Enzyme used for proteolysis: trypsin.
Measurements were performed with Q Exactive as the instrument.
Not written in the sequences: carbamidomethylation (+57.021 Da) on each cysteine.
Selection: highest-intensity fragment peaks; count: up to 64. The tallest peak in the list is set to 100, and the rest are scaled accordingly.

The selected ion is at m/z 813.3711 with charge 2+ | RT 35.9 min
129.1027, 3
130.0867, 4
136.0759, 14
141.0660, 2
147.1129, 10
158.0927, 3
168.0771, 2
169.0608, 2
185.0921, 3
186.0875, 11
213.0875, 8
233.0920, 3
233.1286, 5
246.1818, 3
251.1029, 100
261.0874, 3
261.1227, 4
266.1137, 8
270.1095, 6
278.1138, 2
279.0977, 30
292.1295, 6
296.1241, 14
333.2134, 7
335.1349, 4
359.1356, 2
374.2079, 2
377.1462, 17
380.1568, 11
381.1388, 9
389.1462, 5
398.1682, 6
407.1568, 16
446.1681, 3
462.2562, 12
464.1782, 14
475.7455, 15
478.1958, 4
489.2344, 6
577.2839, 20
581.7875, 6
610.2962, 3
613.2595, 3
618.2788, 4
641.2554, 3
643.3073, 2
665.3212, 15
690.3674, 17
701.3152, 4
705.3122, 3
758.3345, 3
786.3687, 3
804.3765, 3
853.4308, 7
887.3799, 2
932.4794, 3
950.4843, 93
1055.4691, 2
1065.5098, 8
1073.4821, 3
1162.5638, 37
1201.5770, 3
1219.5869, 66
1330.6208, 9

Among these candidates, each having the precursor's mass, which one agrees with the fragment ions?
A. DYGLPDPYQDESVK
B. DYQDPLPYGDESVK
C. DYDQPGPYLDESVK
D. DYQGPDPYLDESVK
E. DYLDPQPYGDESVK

D, DYQGPDPYLDESVK.

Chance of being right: 99%
Assignments:
* 251.10 = a2
* 950.48 = y8
* 1219.59 = y11
* 1162.56 = y10
* 279.10 = b2
* 577.28 = y5
* 690.37 = y6
* 407.16 = b3
* 665.32 = y12-H2O++
* 475.75 = y8++
* 464.18 = b4
* 136.08 = Y immonium
* 462.26 = y4
* 186.09 = internal QG
* 147.11 = y1
* 1330.62 = y12-NH3
* 213.09 = internal PD
* 1065.51 = y9
* 853.43 = y7
* 333.21 = y3
* 489.23 = internal DPYL
* 292.13 = internal YQ
* 581.79 = y10++
* 270.11 = internal GPD
* 398.17 = internal QGPD
* 389.15 = b3-H2O
* 233.13 = internal PY-CO
* 618.28 = internal PYLDE
* 261.12 = internal PY
* 130.09 = y1-NH3
* 701.32 = internal PDPYLD
* 129.10 = y1-H2O
* 1201.58 = y11-H2O
* 705.31 = internal PYLDES
* 185.09 = internal PD-CO
* 246.18 = y2
* 158.09 = internal QG-CO
* 610.30 = y11++
* 261.09 = b2-H2O
* 932.48 = y8-H2O
* 446.17 = b4-H2O
* 374.21 = internal PYL